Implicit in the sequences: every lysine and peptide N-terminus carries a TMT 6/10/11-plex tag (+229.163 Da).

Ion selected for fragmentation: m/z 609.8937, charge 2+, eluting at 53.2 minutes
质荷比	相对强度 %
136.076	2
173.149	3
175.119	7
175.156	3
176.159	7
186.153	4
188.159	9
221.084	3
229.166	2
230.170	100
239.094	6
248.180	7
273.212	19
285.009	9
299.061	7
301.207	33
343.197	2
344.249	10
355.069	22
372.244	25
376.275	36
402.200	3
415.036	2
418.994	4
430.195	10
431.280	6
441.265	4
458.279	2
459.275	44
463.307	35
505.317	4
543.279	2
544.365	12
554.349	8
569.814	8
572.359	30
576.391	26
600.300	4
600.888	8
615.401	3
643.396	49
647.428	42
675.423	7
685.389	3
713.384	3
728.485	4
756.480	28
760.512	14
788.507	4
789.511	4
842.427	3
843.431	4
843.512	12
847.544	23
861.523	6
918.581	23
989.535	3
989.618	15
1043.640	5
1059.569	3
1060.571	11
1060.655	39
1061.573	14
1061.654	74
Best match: AASIALSK
Probability: 99%
PTMs: only the fixed ones; Molecular formula: C49[13C]8H101N11[15N]2O15; Calculated mass: 1217.7749 Da; Explained intensity: 64%; Protein's organism: Drosophila melanogaster; Order not shown by the fragments: none
Peak identities: 376.275 = y1 +K, 463.307 = y2 +S, 576.391 = y3 +L, 647.428 = y4 +A, 760.512 = y5 +I, 847.544 = y6 +S, 918.581 = y7 +A, 301.207 = b1 +A, 372.244 = b2 +A, 459.275 = b3 +S, 572.359 = b4 +I, 643.396 = b5 +A, 756.480 = b6 +L, 843.512 = b7 +S, 441.265 = b3-H2O, 554.349 = b4-H2O, 273.212 = a1, 344.249 = a2, 431.280 = a3, 544.365 = a4, 615.401 = a5, 728.485 = a6, 600.888 = p-H2O++, 343.197 = ASIA internal, 230.170 = tag ion

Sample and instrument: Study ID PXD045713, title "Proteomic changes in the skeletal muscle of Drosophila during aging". This sample is of Drosophila melanogaster origin. Sample conditions: run type: fraction series; strain: w1118; material: thorax (skeletal muscle), male; mixed conditions: age 1 week and 8 weeks; fraction: 4. Digestion enzyme: trypsin. Setup: Orbitrap Fusion, HCD.